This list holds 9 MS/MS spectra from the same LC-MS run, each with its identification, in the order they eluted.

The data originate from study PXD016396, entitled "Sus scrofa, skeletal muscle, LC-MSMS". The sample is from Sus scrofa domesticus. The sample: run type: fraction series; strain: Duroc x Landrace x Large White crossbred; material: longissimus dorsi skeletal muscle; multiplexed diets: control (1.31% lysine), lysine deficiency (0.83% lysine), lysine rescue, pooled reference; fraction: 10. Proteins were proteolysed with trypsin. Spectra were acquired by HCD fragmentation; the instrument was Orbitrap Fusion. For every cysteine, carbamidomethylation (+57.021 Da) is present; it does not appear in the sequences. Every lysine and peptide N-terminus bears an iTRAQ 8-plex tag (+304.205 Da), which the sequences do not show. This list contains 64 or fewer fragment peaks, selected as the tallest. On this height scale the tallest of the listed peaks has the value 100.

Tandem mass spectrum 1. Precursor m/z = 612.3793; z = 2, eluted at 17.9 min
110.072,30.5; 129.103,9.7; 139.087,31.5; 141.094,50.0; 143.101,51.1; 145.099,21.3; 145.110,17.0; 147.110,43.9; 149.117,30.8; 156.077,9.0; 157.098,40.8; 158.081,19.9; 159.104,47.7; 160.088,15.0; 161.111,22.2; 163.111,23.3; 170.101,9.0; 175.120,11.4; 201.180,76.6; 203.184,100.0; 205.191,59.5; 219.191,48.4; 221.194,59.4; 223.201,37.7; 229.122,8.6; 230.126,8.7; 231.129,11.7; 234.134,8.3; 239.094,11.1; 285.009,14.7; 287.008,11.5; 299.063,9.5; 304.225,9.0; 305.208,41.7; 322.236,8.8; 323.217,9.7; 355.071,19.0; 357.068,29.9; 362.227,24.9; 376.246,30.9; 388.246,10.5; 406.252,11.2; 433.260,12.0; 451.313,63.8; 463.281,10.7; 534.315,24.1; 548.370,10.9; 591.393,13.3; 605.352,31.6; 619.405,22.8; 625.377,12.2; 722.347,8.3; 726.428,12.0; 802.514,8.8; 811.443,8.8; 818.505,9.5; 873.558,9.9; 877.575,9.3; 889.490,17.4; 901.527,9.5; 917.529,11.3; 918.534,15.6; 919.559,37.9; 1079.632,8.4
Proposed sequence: TGAAPAK
Confidence: fairly high
Molecular formula: C40[13C]14H94N14[15N]2O15
Matched intensity: 11%
Order taken from the database: P5-A6
Assignments:
110.072,30.5 <?>; 129.103,9.7 <?>; 139.087,31.5 <?>; 141.094,50.0 <?>; 143.101,51.1 <?>; 145.099,21.3 <?>; 145.110,17.0 <?>; 147.110,43.9 <?>; 149.117,30.8 <?>; 156.077,9.0 <?>; 157.098,40.8 <?>; 158.081,19.9 <?>; 159.104,47.7 <?>; 160.088,15.0 <?>; 161.111,22.2 <?>; 163.111,23.3 <?>; 170.101,9.0 <?>; 175.120,11.4 <?>; 201.180,76.6 <?>; 203.184,100.0 <?>; 205.191,59.5 <?>; 219.191,48.4 <?>; 221.194,59.4 <?>; 223.201,37.7 <?>; 229.122,8.6 <?>; 230.126,8.7 <?>; 231.129,11.7 <?>; 234.134,8.3 <?>; 239.094,11.1 <?>; 285.009,14.7 <?>; 287.008,11.5 <?>; 299.063,9.5 <?>; 304.225,9.0 <?>; 305.208,41.7 <?>; 322.236,8.8 <?>; 323.217,9.7 <?>; 355.071,19.0 <?>; 357.068,29.9 <?>; 362.227,24.9 <?>; 376.246,30.9 <?>; 388.246,10.5 <?>; 406.252,11.2 <b1>; 433.260,12.0 <?>; 451.313,63.8 <y1>; 463.281,10.7 <b2>; 534.315,24.1 <b3>; 548.370,10.9 <?>; 591.393,13.3 <?>; 605.352,31.6 <b4>; 619.405,22.8 <y3>; 625.377,12.2 <?>; 722.347,8.3 <?>; 726.428,12.0 <?>; 802.514,8.8 <?>; 811.443,8.8 <?>; 818.505,9.5 <y6>; 873.558,9.9 <?>; 877.575,9.3 <?>; 889.490,17.4 <?>; 901.527,9.5 <?>; 917.529,11.3 <?>; 918.534,15.6 <?>; 919.559,37.9 <?>; 1079.632,8.4 <?>

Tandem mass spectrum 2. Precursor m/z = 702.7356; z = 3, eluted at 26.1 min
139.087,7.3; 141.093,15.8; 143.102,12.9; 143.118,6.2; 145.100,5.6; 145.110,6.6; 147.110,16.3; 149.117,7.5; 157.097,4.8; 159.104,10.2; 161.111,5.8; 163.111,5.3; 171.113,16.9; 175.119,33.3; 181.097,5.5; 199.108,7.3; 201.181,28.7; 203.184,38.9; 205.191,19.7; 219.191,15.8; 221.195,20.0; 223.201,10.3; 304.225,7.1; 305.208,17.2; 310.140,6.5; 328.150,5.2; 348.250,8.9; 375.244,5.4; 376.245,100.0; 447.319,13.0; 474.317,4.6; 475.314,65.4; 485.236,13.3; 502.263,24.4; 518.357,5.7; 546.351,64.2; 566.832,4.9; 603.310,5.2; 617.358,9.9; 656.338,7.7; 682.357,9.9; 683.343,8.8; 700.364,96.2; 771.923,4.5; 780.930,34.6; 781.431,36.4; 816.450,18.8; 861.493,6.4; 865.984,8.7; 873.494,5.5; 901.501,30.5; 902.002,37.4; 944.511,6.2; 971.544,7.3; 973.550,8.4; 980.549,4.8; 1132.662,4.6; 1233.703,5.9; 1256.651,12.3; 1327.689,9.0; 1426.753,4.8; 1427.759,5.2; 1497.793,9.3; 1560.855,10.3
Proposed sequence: AVAPTETKPTPTER
Confidence: high
Molecular formula: C78[13C]14H156N24[15N]2O29
Matched intensity: 61%
Order taken from the database: P4-E6, P11-E13
Assignments:
139.087,7.3 <?>; 141.093,15.8 <?>; 143.102,12.9 <?>; 143.118,6.2 <internal VA-CO>; 145.100,5.6 <?>; 145.110,6.6 <?>; 147.110,16.3 <?>; 149.117,7.5 <?>; 157.097,4.8 <?>; 159.104,10.2 <?>; 161.111,5.8 <?>; 163.111,5.3 <?>; 171.113,16.9 <internal VA>; 175.119,33.3 <y1>; 181.097,5.5 <internal PT-H2O>; 199.108,7.3 <internal PT>; 201.181,28.7 <?>; 203.184,38.9 <?>; 205.191,19.7 <?>; 219.191,15.8 <?>; 221.195,20.0 <?>; 223.201,10.3 <?>; 304.225,7.1 <?>; 305.208,17.2 <?>; 310.140,6.5 <internal PTE-H2O>; 328.150,5.2 <internal PTE>; 348.250,8.9 <a1>; 375.244,5.4 <?>; 376.245,100.0 <b1>; 447.319,13.0 <a2>; 474.317,4.6 <?>; 475.314,65.4 <b2>; 485.236,13.3 <y4-NH3>; 502.263,24.4 <y4>; 518.357,5.7 <a3>; 546.351,64.2 <b3>; 566.832,4.9 <y7(2+)>; 603.310,5.2 <y5>; 617.358,9.9 <y8(2+)>; 656.338,7.7 <?>; 682.357,9.9 <y6-H2O>; 683.343,8.8 <y6-NH3>; 700.364,96.2 <y6>; 771.923,4.5 <y11-H2O(2+)>; 780.930,34.6 <y11(2+)>; 781.431,36.4 <y11(2+) 13C>; 816.450,18.8 <y12(2+)>; 861.493,6.4 <internal PTETK>; 865.984,8.7 <y13(2+)>; 873.494,5.5 <b6>; 901.501,30.5 <?>; 902.002,37.4 <?>; 944.511,6.2 <?>; 971.544,7.3 <?>; 973.550,8.4 <?>; 980.549,4.8 <?>; 1132.662,4.6 <y7>; 1233.703,5.9 <y8>; 1256.651,12.3 <?>; 1327.689,9.0 <?>; 1426.753,4.8 <?>; 1427.759,5.2 <?>; 1497.793,9.3 <?>; 1560.855,10.3 <y11>

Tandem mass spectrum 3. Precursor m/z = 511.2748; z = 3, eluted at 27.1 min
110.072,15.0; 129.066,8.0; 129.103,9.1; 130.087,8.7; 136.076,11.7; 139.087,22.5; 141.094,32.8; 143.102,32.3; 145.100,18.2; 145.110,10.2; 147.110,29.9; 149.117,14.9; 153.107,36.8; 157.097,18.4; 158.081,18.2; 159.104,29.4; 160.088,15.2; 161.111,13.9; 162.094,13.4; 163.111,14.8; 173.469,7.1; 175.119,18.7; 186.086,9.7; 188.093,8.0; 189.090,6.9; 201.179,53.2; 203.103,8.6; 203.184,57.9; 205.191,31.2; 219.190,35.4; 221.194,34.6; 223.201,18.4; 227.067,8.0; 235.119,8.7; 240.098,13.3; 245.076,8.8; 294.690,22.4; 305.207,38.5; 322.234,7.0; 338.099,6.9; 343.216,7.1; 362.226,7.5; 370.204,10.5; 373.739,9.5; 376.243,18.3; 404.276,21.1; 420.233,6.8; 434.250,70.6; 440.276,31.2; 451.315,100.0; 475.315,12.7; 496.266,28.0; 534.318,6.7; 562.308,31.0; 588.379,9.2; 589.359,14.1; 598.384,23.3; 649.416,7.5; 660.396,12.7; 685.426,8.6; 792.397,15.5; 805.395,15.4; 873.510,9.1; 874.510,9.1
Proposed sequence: EQQDEFK
Confidence: high
Molecular formula: C53[13C]14H106N16[15N]2O22
Matched intensity: 20%
Order taken from the database: Q3-D4
Assignments:
110.072,15.0 <?>; 129.066,8.0 <?>; 129.103,9.1 <?>; 130.087,8.7 <?>; 136.076,11.7 <?>; 139.087,22.5 <?>; 141.094,32.8 <?>; 143.102,32.3 <?>; 145.100,18.2 <?>; 145.110,10.2 <?>; 147.110,29.9 <?>; 149.117,14.9 <?>; 153.107,36.8 <?>; 157.097,18.4 <?>; 158.081,18.2 <?>; 159.104,29.4 <?>; 160.088,15.2 <?>; 161.111,13.9 <?>; 162.094,13.4 <?>; 163.111,14.8 <?>; 173.469,7.1 <?>; 175.119,18.7 <?>; 186.086,9.7 <?>; 188.093,8.0 <?>; 189.090,6.9 <?>; 201.179,53.2 <?>; 203.103,8.6 <?>; 203.184,57.9 <?>; 205.191,31.2 <?>; 219.190,35.4 <?>; 221.194,34.6 <?>; 223.201,18.4 <?>; 227.067,8.0 <?>; 235.119,8.7 <?>; 240.098,13.3 <?>; 245.076,8.8 <?>; 294.690,22.4 <?>; 305.207,38.5 <?>; 322.234,7.0 <?>; 338.099,6.9 <?>; 343.216,7.1 <?>; 362.226,7.5 <?>; 370.204,10.5 <?>; 373.739,9.5 <?>; 376.243,18.3 <?>; 404.276,21.1 <?>; 420.233,6.8 <?>; 434.250,70.6 <b1>; 440.276,31.2 <?>; 451.315,100.0 <y1>; 475.315,12.7 <?>; 496.266,28.0 <?>; 534.318,6.7 <a2>; 562.308,31.0 <b2>; 588.379,9.2 <?>; 589.359,14.1 <?>; 598.384,23.3 <y2>; 649.416,7.5 <?>; 660.396,12.7 <?>; 685.426,8.6 <?>; 792.397,15.5 <?>; 805.395,15.4 <b4>; 873.510,9.1 <?>; 874.510,9.1 <?>

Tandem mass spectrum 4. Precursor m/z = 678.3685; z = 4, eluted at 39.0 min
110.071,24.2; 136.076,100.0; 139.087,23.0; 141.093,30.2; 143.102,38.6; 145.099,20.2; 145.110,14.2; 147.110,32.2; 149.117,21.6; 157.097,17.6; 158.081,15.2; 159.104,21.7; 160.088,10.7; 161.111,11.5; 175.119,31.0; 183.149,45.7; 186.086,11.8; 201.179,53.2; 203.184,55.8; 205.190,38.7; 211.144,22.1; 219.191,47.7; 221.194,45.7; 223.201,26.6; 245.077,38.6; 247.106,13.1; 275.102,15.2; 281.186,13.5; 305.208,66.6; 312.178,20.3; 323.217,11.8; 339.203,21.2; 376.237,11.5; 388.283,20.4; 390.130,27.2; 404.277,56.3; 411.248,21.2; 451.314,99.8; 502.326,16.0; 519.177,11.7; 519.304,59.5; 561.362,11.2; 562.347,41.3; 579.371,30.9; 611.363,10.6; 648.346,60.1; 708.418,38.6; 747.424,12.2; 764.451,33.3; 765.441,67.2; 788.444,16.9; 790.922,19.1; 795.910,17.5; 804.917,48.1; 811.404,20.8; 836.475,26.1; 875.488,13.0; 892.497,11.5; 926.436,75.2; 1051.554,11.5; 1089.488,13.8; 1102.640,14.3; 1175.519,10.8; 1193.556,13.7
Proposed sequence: VDEYDYSKPIQGQQK
Confidence: high
Molecular formula: C100[13C]21H192N29[15N]3O37
Matched intensity: 41%
Order taken from the database: S7-K8, P9-I10, G12-Q13
Assignments:
110.071,24.2 <?>; 136.076,100.0 <imm Y>; 139.087,23.0 <?>; 141.093,30.2 <?>; 143.102,38.6 <?>; 145.099,20.2 <?>; 145.110,14.2 <?>; 147.110,32.2 <?>; 149.117,21.6 <?>; 157.097,17.6 <?>; 158.081,15.2 <?>; 159.104,21.7 <?>; 160.088,10.7 <?>; 161.111,11.5 <?>; 175.119,31.0 <?>; 183.149,45.7 <?>; 186.086,11.8 <?>; 201.179,53.2 <?>; 203.184,55.8 <?>; 205.190,38.7 <?>; 211.144,22.1 <?>; 219.191,47.7 <?>; 221.194,45.7 <?>; 223.201,26.6 <?>; 245.077,38.6 <?>; 247.106,13.1 <?>; 275.102,15.2 <?>; 281.186,13.5 <?>; 305.208,66.6 <tag ion>; 312.178,20.3 <?>; 323.217,11.8 <?>; 339.203,21.2 <?>; 376.237,11.5 <?>; 388.283,20.4 <?>; 390.130,27.2 <?>; 404.277,56.3 <b1>; 411.248,21.2 <?>; 451.314,99.8 <y1>; 502.326,16.0 <?>; 519.177,11.7 <?>; 519.304,59.5 <b2>; 561.362,11.2 <y2-H2O>; 562.347,41.3 <y2-NH3>; 579.371,30.9 <y2>; 611.363,10.6 <?>; 648.346,60.1 <b3>; 708.418,38.6 <?>; 747.424,12.2 <y4-NH3>; 764.451,33.3 <y4>; 765.441,67.2 <?>; 788.444,16.9 <?>; 790.922,19.1 <?>; 795.910,17.5 <b8-H2O(2+)>; 804.917,48.1 <b8(2+)>; 811.404,20.8 <b4>; 836.475,26.1 <?>; 875.488,13.0 <y5-NH3>; 892.497,11.5 <y5>; 926.436,75.2 <b5>; 1051.554,11.5 <?>; 1089.488,13.8 <b6>; 1102.640,14.3 <y7>; 1175.519,10.8 <?>; 1193.556,13.7 <?>

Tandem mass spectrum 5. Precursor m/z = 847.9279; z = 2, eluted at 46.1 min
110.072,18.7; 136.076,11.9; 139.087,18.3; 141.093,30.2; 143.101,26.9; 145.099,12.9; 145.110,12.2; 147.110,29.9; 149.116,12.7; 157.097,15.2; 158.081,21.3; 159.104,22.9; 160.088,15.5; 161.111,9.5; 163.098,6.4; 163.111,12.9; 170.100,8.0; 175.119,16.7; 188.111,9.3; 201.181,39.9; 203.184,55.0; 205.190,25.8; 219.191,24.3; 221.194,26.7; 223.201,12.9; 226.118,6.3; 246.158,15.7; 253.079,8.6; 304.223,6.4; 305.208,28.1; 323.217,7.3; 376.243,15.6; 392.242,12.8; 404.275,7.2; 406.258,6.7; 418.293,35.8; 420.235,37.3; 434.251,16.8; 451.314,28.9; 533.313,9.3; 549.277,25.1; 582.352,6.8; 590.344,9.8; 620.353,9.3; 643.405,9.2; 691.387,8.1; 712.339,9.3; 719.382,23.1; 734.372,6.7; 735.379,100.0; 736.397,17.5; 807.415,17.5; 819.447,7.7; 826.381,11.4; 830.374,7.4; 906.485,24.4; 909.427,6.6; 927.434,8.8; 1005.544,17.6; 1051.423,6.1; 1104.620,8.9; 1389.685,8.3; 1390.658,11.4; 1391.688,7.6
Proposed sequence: EDYNTWMK
Confidence: fairly high
Molecular formula: C62[13C]14H115N17[15N]2O22S
Matched intensity: 14%
Order taken from the database: none
Assignments:
110.072,18.7 <?>; 136.076,11.9 <imm Y>; 139.087,18.3 <?>; 141.093,30.2 <?>; 143.101,26.9 <?>; 145.099,12.9 <?>; 145.110,12.2 <?>; 147.110,29.9 <?>; 149.116,12.7 <?>; 157.097,15.2 <?>; 158.081,21.3 <?>; 159.104,22.9 <?>; 160.088,15.5 <?>; 161.111,9.5 <?>; 163.098,6.4 <?>; 163.111,12.9 <?>; 170.100,8.0 <?>; 175.119,16.7 <?>; 188.111,9.3 <?>; 201.181,39.9 <?>; 203.184,55.0 <?>; 205.190,25.8 <?>; 219.191,24.3 <?>; 221.194,26.7 <?>; 223.201,12.9 <?>; 226.118,6.3 <?>; 246.158,15.7 <?>; 253.079,8.6 <?>; 304.223,6.4 <?>; 305.208,28.1 <tag ion>; 323.217,7.3 <?>; 376.243,15.6 <?>; 392.242,12.8 <?>; 404.275,7.2 <?>; 406.258,6.7 <a1>; 418.293,35.8 <?>; 420.235,37.3 <?>; 434.251,16.8 <b1>; 451.314,28.9 <y1>; 533.313,9.3 <?>; 549.277,25.1 <b2>; 582.352,6.8 <y2>; 590.344,9.8 <?>; 620.353,9.3 <?>; 643.405,9.2 <?>; 691.387,8.1 <?>; 712.339,9.3 <b3>; 719.382,23.1 <?>; 734.372,6.7 <?>; 735.379,100.0 <?>; 736.397,17.5 <?>; 807.415,17.5 <?>; 819.447,7.7 <?>; 826.381,11.4 <b4>; 830.374,7.4 <?>; 906.485,24.4 <?>; 909.427,6.6 <?>; 927.434,8.8 <b5>; 1005.544,17.6 <?>; 1051.423,6.1 <?>; 1104.620,8.9 <?>; 1389.685,8.3 <?>; 1390.658,11.4 <?>; 1391.688,7.6 <?>

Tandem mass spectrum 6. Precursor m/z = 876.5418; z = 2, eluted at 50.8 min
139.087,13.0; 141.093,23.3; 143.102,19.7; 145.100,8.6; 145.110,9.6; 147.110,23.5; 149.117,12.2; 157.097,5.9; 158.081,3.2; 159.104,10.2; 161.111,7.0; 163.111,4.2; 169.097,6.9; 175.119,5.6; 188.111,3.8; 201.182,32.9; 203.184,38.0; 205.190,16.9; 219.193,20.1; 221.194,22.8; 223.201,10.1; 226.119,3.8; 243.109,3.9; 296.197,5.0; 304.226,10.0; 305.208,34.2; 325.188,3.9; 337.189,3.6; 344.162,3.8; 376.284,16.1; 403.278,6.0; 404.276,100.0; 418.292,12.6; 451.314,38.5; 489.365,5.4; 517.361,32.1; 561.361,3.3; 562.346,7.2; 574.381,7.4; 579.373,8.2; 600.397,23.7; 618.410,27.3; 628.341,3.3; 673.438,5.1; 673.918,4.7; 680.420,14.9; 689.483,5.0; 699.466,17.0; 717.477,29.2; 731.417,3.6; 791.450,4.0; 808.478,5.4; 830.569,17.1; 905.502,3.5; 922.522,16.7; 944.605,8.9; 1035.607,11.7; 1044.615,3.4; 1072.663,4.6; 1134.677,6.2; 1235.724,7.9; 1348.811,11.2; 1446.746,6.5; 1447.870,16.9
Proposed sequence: VLTVINQTQK
Confidence: high
Molecular formula: C64[13C]14H138N20[15N]2O22
Matched intensity: 50%
Order taken from the database: none
Assignments:
139.087,13.0 <?>; 141.093,23.3 <?>; 143.102,19.7 <?>; 145.100,8.6 <?>; 145.110,9.6 <?>; 147.110,23.5 <?>; 149.117,12.2 <?>; 157.097,5.9 <?>; 158.081,3.2 <?>; 159.104,10.2 <?>; 161.111,7.0 <?>; 163.111,4.2 <?>; 169.097,6.9 <?>; 175.119,5.6 <?>; 188.111,3.8 <?>; 201.182,32.9 <?>; 203.184,38.0 <?>; 205.190,16.9 <?>; 219.193,20.1 <?>; 221.194,22.8 <?>; 223.201,10.1 <?>; 226.119,3.8 <?>; 243.109,3.9 <internal NQ>; 296.197,5.0 <?>; 304.226,10.0 <?>; 305.208,34.2 <?>; 325.188,3.9 <?>; 337.189,3.6 <?>; 344.162,3.8 <?>; 376.284,16.1 <a1>; 403.278,6.0 <?>; 404.276,100.0 <b1>; 418.292,12.6 <?>; 451.314,38.5 <y1>; 489.365,5.4 <a2>; 517.361,32.1 <b2>; 561.361,3.3 <y2-H2O>; 562.346,7.2 <y2-NH3>; 574.381,7.4 <?>; 579.373,8.2 <y2>; 600.397,23.7 <b3-H2O>; 618.410,27.3 <b3>; 628.341,3.3 <?>; 673.438,5.1 <?>; 673.918,4.7 <?>; 680.420,14.9 <y3>; 689.483,5.0 <a4>; 699.466,17.0 <b4-H2O>; 717.477,29.2 <b4>; 731.417,3.6 <?>; 791.450,4.0 <y4-NH3>; 808.478,5.4 <y4>; 830.569,17.1 <b5>; 905.502,3.5 <y5-NH3>; 922.522,16.7 <y5>; 944.605,8.9 <b6>; 1035.607,11.7 <y6>; 1044.615,3.4 <?>; 1072.663,4.6 <b7>; 1134.677,6.2 <y7>; 1235.724,7.9 <y8>; 1348.811,11.2 <y9>; 1446.746,6.5 <?>; 1447.870,16.9 <?>

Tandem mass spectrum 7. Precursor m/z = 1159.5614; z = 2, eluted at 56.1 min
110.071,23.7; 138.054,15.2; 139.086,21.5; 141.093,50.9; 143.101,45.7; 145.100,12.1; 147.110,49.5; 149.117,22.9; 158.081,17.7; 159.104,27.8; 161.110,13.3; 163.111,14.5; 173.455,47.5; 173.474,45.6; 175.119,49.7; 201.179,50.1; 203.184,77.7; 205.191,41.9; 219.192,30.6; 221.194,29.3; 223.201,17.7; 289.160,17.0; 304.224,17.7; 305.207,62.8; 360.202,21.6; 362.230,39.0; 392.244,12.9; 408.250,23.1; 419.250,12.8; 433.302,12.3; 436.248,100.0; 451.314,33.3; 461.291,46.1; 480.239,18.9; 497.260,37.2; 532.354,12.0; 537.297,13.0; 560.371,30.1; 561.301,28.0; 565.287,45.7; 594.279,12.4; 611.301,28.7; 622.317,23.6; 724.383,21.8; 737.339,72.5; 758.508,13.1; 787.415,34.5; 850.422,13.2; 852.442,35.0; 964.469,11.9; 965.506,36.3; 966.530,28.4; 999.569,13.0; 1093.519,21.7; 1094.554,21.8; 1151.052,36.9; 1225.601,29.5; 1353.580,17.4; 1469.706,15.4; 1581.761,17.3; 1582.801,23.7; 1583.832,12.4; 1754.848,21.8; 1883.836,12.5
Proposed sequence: MEGDLNEMEIQLNHANR
Confidence: high
Molecular formula: C88[13C]7H156N29[15N]O33S2
Matched intensity: 38%
Order taken from the database: none
Assignments:
110.071,23.7 <imm H>; 138.054,15.2 <?>; 139.086,21.5 <?>; 141.093,50.9 <?>; 143.101,45.7 <?>; 145.100,12.1 <?>; 147.110,49.5 <?>; 149.117,22.9 <?>; 158.081,17.7 <?>; 159.104,27.8 <?>; 161.110,13.3 <?>; 163.111,14.5 <?>; 173.455,47.5 <?>; 173.474,45.6 <?>; 175.119,49.7 <y1>; 201.179,50.1 <?>; 203.184,77.7 <?>; 205.191,41.9 <?>; 219.192,30.6 <?>; 221.194,29.3 <?>; 223.201,17.7 <?>; 289.160,17.0 <y2>; 304.224,17.7 <?>; 305.207,62.8 <?>; 360.202,21.6 <y3>; 362.230,39.0 <?>; 392.244,12.9 <?>; 408.250,23.1 <a1>; 419.250,12.8 <?>; 433.302,12.3 <?>; 436.248,100.0 <b1>; 451.314,33.3 <?>; 461.291,46.1 <?>; 480.239,18.9 <y4-NH3>; 497.260,37.2 <y4>; 532.354,12.0 <?>; 537.297,13.0 <a2>; 560.371,30.1 <?>; 561.301,28.0 <?>; 565.287,45.7 <b2>; 594.279,12.4 <y5-NH3>; 611.301,28.7 <y5>; 622.317,23.6 <b3>; 724.383,21.8 <y6>; 737.339,72.5 <b4>; 758.508,13.1 <?>; 787.415,34.5 <?>; 850.422,13.2 <b5>; 852.442,35.0 <y7>; 964.469,11.9 <b6>; 965.506,36.3 <?>; 966.530,28.4 <?>; 999.569,13.0 <?>; 1093.519,21.7 <b7>; 1094.554,21.8 <y9>; 1151.052,36.9 <prec-NH3(2+)>; 1225.601,29.5 <y10>; 1353.580,17.4 <b9>; 1469.706,15.4 <?>; 1581.761,17.3 <y13>; 1582.801,23.7 <?>; 1583.832,12.4 <?>; 1754.848,21.8 <?>; 1883.836,12.5 <?>

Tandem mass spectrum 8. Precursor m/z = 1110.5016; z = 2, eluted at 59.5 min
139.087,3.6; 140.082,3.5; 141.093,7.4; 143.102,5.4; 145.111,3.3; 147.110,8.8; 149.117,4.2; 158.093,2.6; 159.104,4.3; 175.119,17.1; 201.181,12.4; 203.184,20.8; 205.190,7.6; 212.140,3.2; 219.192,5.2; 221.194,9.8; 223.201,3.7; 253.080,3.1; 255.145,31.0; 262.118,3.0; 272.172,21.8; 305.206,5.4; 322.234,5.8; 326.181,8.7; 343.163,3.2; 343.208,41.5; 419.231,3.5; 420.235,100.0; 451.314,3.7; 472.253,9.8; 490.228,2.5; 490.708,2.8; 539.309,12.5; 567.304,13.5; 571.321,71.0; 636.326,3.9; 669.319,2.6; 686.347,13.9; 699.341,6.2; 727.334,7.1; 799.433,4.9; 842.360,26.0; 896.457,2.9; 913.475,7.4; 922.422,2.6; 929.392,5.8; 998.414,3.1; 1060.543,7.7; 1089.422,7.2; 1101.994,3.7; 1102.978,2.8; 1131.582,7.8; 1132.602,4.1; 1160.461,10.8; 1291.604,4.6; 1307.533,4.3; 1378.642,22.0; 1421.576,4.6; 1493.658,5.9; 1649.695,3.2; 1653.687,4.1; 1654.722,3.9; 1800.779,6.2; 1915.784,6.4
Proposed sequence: DFCDSCAFNIDVEAPR
Confidence: high
Molecular formula: C87[13C]7H142N25[15N]O32S2
Matched intensity: 77%
Order taken from the database: none
Assignments:
139.087,3.6 <?>; 140.082,3.5 <?>; 141.093,7.4 <?>; 143.102,5.4 <?>; 145.111,3.3 <?>; 147.110,8.8 <?>; 149.117,4.2 <?>; 158.093,2.6 <y1-NH3>; 159.104,4.3 <?>; 175.119,17.1 <y1>; 201.181,12.4 <?>; 203.184,20.8 <?>; 205.190,7.6 <?>; 212.140,3.2 <?>; 219.192,5.2 <?>; 221.194,9.8 <?>; 223.201,3.7 <?>; 253.080,3.1 <?>; 255.145,31.0 <y2-NH3>; 262.118,3.0 <internal FN>; 272.172,21.8 <y2>; 305.206,5.4 <?>; 322.234,5.8 <?>; 326.181,8.7 <y3-NH3>; 343.163,3.2 <internal NID>; 343.208,41.5 <y3>; 419.231,3.5 <?>; 420.235,100.0 <b1>; 451.314,3.7 <?>; 472.253,9.8 <y4>; 490.228,2.5 <internal FNID>; 490.708,2.8 <?>; 539.309,12.5 <a2>; 567.304,13.5 <b2>; 571.321,71.0 <y5>; 636.326,3.9 <?>; 669.319,2.6 <y6-NH3>; 686.347,13.9 <y6>; 699.341,6.2 <a3>; 727.334,7.1 <b3>; 799.433,4.9 <y7>; 842.360,26.0 <b4>; 896.457,2.9 <y8-NH3>; 913.475,7.4 <y8>; 922.422,2.6 <?>; 929.392,5.8 <b5>; 998.414,3.1 <?>; 1060.543,7.7 <y9>; 1089.422,7.2 <b6>; 1101.994,3.7 <prec-NH3(2+)>; 1102.978,2.8 <?>; 1131.582,7.8 <y10>; 1132.602,4.1 <?>; 1160.461,10.8 <b7>; 1291.604,4.6 <y11>; 1307.533,4.3 <b8>; 1378.642,22.0 <y12>; 1421.576,4.6 <b9>; 1493.658,5.9 <y13>; 1649.695,3.2 <b11>; 1653.687,4.1 <y14>; 1654.722,3.9 <?>; 1800.779,6.2 <y15>; 1915.784,6.4 <?>

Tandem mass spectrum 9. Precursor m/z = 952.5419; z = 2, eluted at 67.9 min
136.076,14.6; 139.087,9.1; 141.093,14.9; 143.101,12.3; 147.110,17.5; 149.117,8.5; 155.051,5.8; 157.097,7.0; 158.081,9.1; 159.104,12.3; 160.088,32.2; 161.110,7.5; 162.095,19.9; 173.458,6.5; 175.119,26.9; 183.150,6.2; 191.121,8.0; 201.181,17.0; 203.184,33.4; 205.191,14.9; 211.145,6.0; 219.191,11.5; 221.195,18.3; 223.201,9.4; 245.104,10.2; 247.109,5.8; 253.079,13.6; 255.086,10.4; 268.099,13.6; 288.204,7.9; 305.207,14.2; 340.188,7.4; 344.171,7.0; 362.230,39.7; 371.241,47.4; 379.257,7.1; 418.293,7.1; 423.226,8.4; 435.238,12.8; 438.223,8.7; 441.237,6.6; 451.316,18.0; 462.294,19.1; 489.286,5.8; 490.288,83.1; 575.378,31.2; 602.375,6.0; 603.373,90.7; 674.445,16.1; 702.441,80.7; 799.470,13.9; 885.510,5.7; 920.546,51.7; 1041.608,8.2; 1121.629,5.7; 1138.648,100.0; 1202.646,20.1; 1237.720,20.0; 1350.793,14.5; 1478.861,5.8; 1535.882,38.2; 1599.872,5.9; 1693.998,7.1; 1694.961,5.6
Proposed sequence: GQLVPLETVLDM[Oxidation]LR
Confidence: high
Molecular formula: C77[13C]7H146N21[15N]O25S
Matched intensity: 47%
Order taken from the database: P5-E7, T8-D11
Assignments:
136.076,14.6 <?>; 139.087,9.1 <?>; 141.093,14.9 <?>; 143.101,12.3 <?>; 147.110,17.5 <?>; 149.117,8.5 <?>; 155.051,5.8 <?>; 157.097,7.0 <?>; 158.081,9.1 <?>; 159.104,12.3 <?>; 160.088,32.2 <?>; 161.110,7.5 <?>; 162.095,19.9 <?>; 173.458,6.5 <?>; 175.119,26.9 <y1>; 183.150,6.2 <?>; 191.121,8.0 <?>; 201.181,17.0 <?>; 203.184,33.4 <?>; 205.191,14.9 <?>; 211.145,6.0 <?>; 219.191,11.5 <?>; 221.195,18.3 <?>; 223.201,9.4 <?>; 245.104,10.2 <?>; 247.109,5.8 <?>; 253.079,13.6 <?>; 255.086,10.4 <?>; 268.099,13.6 <?>; 288.204,7.9 <y2>; 305.207,14.2 <?>; 340.188,7.4 <?>; 344.171,7.0 <?>; 362.230,39.7 <b1>; 371.241,47.4 <y3-CH4SO>; 379.257,7.1 <?>; 418.293,7.1 <?>; 423.226,8.4 <y7-H2O(2+)>; 435.238,12.8 <y3>; 438.223,8.7 <?>; 441.237,6.6 <?>; 451.316,18.0 <?>; 462.294,19.1 <a2>; 489.286,5.8 <?>; 490.288,83.1 <b2>; 575.378,31.2 <a3>; 602.375,6.0 <?>; 603.373,90.7 <b3>; 674.445,16.1 <a4>; 702.441,80.7 <b4>; 799.470,13.9 <?>; 885.510,5.7 <?>; 920.546,51.7 <prec-CH4SO(2+)>; 1041.608,8.2 <b7>; 1121.629,5.7 <?>; 1138.648,100.0 <?>; 1202.646,20.1 <y10>; 1237.720,20.0 <?>; 1350.793,14.5 <y12-CH4SO>; 1478.861,5.8 <?>; 1535.882,38.2 <?>; 1599.872,5.9 <b12-NH3>; 1693.998,7.1 <?>; 1694.961,5.6 <?>